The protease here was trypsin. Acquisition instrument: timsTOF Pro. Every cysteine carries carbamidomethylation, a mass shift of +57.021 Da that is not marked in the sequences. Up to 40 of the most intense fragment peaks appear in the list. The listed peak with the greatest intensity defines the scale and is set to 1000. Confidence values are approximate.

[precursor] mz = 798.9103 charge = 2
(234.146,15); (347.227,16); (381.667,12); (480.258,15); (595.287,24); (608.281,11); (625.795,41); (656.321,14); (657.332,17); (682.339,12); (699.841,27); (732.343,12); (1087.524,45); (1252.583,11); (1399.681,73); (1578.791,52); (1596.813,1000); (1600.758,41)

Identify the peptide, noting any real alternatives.
1. VVSGHDHNLQYISK | near certain

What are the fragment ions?
y2+ 234.146, y3+ 347.227, y11++ 656.321, y12++ 699.841, b5+ 480.258, b6+ 595.287, b7+ 732.343, b10+ 1087.524, b11++ 625.795, b12++ 682.339, precursor+ 1596.813

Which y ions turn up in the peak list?
y2, y3, y11 and y12.